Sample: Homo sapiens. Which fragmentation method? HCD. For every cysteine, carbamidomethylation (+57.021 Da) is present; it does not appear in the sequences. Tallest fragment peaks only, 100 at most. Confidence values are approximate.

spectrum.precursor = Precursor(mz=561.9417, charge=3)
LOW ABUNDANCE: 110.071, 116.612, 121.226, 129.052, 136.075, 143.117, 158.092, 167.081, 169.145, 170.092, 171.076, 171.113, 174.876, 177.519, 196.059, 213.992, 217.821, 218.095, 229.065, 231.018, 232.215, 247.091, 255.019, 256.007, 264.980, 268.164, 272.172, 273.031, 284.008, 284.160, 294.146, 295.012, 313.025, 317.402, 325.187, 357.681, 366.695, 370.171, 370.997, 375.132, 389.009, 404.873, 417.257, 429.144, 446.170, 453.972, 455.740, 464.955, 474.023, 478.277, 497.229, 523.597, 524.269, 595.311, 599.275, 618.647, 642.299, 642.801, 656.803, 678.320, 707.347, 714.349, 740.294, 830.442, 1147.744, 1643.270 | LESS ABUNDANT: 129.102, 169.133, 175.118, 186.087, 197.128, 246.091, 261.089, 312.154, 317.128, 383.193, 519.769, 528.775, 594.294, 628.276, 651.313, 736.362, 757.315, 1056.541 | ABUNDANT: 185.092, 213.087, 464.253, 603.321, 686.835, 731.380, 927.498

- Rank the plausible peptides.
  DPVANMEPVQGENKR
Match probability: 0.99

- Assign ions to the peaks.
  927.498 [y8+]; 464.253 [y8++]; 185.092 [a2+]; 686.835 [y12++]; 731.380 [y6+]; 603.321 [y5+]; 213.087 [b2+]; 312.154 [b3+]; 169.133 [internal PV-CO]; 757.315 [b7+]; 519.769 [y9-H2O++]; 651.313 [y11++]; 186.087 [internal AN]; 736.362 [y13++]; 594.294 [y10++]; 175.118 [y1+]; 197.128 [internal PV]; 1056.541 [y9+]; 246.091 [internal NM]; 317.128 [internal ANM]; 383.193 [b4+]; 628.276 [b6+]; 261.089 [internal ME]; 528.775 [y9++]; 497.229 [b5+]; 830.442 [y7+]; 357.681 [y6-NH3++]; 325.187 [internal PVQ]; 294.146 [b3-H2O+]; 375.132 [internal NME]; 642.801 [y11-NH3++]; 218.095 [internal NM-CO]; 714.349 [y6-NH3+]; 740.294 [b7-NH3+]; 678.320 [y12-NH3++]; 523.597 [y14+++]; 455.740 [y8-NH3++]; 446.170 [internal ANME]; 417.257 [y3+]; 171.113 [internal VA]; 284.160 [a3+]; 143.117 [internal VA-CO]; 268.164 [internal PVA]; 158.092 [y1-NH3+]